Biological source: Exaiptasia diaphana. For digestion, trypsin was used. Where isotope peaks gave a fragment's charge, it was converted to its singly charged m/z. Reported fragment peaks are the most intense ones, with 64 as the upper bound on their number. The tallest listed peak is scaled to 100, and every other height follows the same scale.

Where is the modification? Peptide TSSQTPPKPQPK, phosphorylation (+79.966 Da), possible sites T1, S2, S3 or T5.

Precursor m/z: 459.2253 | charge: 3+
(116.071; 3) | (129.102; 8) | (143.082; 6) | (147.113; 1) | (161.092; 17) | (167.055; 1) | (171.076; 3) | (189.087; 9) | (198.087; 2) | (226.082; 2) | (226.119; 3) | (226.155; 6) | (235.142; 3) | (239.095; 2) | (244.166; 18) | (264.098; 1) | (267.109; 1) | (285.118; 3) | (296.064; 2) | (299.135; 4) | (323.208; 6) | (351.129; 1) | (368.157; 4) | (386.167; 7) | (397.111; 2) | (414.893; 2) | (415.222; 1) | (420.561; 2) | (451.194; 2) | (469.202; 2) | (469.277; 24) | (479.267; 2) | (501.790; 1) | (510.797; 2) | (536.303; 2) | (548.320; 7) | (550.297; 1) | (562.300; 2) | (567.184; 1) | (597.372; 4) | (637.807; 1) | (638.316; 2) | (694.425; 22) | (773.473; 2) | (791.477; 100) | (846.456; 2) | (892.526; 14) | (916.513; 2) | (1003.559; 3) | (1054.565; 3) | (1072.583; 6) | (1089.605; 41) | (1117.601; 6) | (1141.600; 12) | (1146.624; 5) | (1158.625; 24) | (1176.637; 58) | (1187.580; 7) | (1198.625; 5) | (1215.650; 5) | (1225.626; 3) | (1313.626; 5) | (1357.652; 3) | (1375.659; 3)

The modification is located at S3, i.e. TSS[+79.9663]QTPPKPQPK. When tested against b2 at 189.087 and y10 at 1187.580, the placement at S3 holds and the placement at S2 does not. A fit to b2 at 189.087, y11²⁺ at 637.807 and y10 at 1187.580 is obtained with S3 and not with T1. ion(s): y9²⁺ at 510.797 and y8 at 892.526 | fits: S3 | does not fit: T5.

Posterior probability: 0.95
Peak assignments: y7 at 791.477; y11-H3PO4 at 1176.637; y10-H3PO4 at 1089.605; y4 at 469.277; y6 at 694.425; y2 at 244.166; a2 at 161.092; y8 at 892.526; b2 at 189.087; y1-H2O at 129.102; b4-H3PO4 at 386.167; int PPKPQ at 548.320; y10 at 1187.580; int PPK at 323.208; y2-H2O at 226.155; y5 at 597.372; int PQ at 226.119; y9-NH3 at 1003.559; p at 1375.659; y4²⁺ at 235.142; b2-H2O at 171.076; int S[+79.9663]Q at 296.064; int S[+79.9663]QT at 397.111; y9²⁺ at 510.797; y11²⁺ at 637.807; y9-H2O²⁺ at 501.790; y1 at 147.113; b5-H2O at 567.184